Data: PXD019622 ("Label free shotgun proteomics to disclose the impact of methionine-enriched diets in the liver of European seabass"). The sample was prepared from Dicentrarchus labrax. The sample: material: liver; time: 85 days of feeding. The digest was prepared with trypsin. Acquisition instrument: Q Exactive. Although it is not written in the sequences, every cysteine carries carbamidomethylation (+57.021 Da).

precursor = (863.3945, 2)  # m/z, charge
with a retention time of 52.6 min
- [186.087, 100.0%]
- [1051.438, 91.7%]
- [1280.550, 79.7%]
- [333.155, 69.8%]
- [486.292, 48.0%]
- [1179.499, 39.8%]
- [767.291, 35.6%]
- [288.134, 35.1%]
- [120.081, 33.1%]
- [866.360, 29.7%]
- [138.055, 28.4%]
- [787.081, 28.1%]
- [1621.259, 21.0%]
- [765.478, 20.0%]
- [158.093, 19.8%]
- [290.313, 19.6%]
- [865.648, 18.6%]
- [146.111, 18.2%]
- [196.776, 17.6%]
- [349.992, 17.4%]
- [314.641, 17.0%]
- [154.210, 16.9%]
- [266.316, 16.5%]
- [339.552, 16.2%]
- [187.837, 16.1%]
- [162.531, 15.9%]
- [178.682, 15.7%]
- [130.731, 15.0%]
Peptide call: ANFLTQGQVCCNGTR, almost certain
Modifications: only the fixed ones; Molecular formula: C69H112N24O24S2; Explained intensity: 55%; Bonds covered: 7 of 14; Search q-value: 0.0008; Source protein: Aldehyde dehydrogenase 9 family, member A1a, tandem duplicate 2 (LOC127350611, A0A8P4JYZ5); Organism: Dicentrarchus labrax; Order not fixed by the main ion series: A1-N2, G7-Q8, C10-R15
Ion assignments:
- [186.087, 100.0%] <b2>
- [1051.438, 91.7%] <y9>
- [1280.550, 79.7%] <y11>
- [333.155, 69.8%] <b3>
- [486.292, 48.0%] <none>
- [1179.499, 39.8%] <y10>
- [767.291, 35.6%] <y6>
- [288.134, 35.1%] <none>
- [120.081, 33.1%] <imm F>
- [866.360, 29.7%] <y7>
- [138.055, 28.4%] <none>
- [787.081, 28.1%] <none>
- [1621.259, 21.0%] <none>
- [765.478, 20.0%] <none>
- [158.093, 19.8%] <a2>
- [290.313, 19.6%] <none>
- [865.648, 18.6%] <none>
- [146.111, 18.2%] <none>
- [196.776, 17.6%] <none>
- [349.992, 17.4%] <none>
- [314.641, 17.0%] <none>
- [154.210, 16.9%] <none>
- [266.316, 16.5%] <none>
- [339.552, 16.2%] <none>
- [187.837, 16.1%] <none>
- [162.531, 15.9%] <none>
- [178.682, 15.7%] <none>
- [130.731, 15.0%] <none>